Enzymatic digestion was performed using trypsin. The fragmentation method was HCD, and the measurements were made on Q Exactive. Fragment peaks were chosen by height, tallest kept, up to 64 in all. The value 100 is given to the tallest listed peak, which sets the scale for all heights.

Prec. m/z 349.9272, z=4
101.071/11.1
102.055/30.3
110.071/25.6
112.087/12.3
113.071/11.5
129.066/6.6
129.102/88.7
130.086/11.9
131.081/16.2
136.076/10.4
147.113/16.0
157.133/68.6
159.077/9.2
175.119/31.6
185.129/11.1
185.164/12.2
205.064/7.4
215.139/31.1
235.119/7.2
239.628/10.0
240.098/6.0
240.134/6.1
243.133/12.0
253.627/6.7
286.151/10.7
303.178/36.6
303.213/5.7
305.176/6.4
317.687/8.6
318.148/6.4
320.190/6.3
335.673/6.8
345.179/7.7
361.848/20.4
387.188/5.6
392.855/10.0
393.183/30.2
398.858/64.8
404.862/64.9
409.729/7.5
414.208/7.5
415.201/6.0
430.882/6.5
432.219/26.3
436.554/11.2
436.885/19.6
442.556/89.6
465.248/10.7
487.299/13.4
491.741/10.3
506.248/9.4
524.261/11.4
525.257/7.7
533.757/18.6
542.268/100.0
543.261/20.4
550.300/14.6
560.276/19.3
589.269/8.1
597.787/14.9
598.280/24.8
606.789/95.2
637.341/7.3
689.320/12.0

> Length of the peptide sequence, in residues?
It contains 11 residues.

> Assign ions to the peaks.
175.119 y1
303.178 y2
432.219 y3
560.276 y4
689.320 y5
491.741 y7²⁺
542.268 y8²⁺
361.848 y8³⁺
606.789 y9²⁺
404.862 y9³⁺
442.556 y10³⁺
185.129 b2
286.151 y2-NH3
414.208 y3-H2O
533.757 y8-NH3²⁺
597.787 y9-H2O²⁺
598.280 y9-NH3²⁺
157.133 a2
215.139 int. LE-CO
243.133 int. LE
524.261 int. ETRH
101.071 immonium Q
102.055 immonium E
110.071 immonium H
112.087 immonium R-NH3

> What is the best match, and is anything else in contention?
ALETRHEQEQR, almost certain

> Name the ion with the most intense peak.
The peak at m/z 542.268 is y8²⁺: the last 8 residues (TRHEQEQR), charge 2+.